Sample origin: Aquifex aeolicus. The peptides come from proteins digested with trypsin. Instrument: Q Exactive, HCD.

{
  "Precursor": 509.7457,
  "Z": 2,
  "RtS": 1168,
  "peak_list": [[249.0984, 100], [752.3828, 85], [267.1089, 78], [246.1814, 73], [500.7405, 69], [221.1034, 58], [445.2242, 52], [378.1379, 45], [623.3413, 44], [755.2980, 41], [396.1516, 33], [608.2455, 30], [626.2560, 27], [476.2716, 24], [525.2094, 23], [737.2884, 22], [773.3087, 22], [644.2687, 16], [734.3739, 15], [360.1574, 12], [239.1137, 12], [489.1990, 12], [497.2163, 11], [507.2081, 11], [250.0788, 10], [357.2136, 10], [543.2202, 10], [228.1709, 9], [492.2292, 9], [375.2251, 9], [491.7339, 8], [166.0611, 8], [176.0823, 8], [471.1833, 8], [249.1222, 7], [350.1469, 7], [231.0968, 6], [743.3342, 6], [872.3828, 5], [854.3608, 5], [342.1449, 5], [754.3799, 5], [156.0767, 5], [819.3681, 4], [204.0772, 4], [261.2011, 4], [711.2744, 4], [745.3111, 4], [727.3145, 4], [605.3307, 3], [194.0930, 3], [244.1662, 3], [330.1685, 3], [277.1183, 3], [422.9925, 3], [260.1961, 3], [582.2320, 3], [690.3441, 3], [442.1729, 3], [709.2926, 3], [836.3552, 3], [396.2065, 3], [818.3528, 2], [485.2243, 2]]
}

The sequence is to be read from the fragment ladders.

Since the precursor at m/z 509.7457 has charge 2+, its neutral mass is 1017.477 Da.

y ladder, starting at 19.018 for water plus a proton, read from the C-terminus:
y2 246.1814: +227.1636 = a mass that would fit K + V
y3 375.2251: +129.0437 = E
y4 476.2716: +101.0465 = T
y5 623.3413: +147.0697 = F
y6 752.3828: +129.0415 = E
Gap from the last y ion to MH+: 266.10 = a mass that would fit E + H

b series from the N-terminal end, starting value H+ (1.007):
b2 267.1089: +266.1016 = a mass that would fit E + H
b3 396.1516: +129.0427 = E
b4 543.2202: +147.0686 = F
b5 644.2687: +101.0485 = T
b6 773.3087: +129.0400 = E
b7 872.3828: +99.0741 = V
From the final b ion to the whole peptide (MH+ minus water): 128.09 = K

Partial sequence: {266.1016}EFTEVK.

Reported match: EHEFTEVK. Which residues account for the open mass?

The gap of 266.1016 is EH, calculated 266.102.
Calculated mass 1017.477 Da; observed 1017.477 Da.

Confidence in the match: 99%
Peak labels: 246.1814: y2, 375.2251: y3, 476.2716: y4, 623.3413: y5, 752.3828: y6, 445.2242: y7(2+), 267.1089: b2, 396.1516: b3, 543.2202: b4, 644.2687: b5, 773.3087: b6, 872.3828: b7, 228.1709: y2-H2O, 357.2136: y3-H2O, 605.3307: y5-H2O, 734.3739: y6-H2O, 249.0984: b2-H2O, 378.1379: b3-H2O, 525.2094: b4-H2O, 626.2560: b5-H2O, 755.2980: b6-H2O, 854.3608: b7-H2O, 239.1137: a2, 745.3111: a6, 500.7405: precursor-H2O(2+), 231.0968: int TE, 249.1222: int FT, 277.1183: int EF, 330.1685: int TEV, 507.2081: int EFTE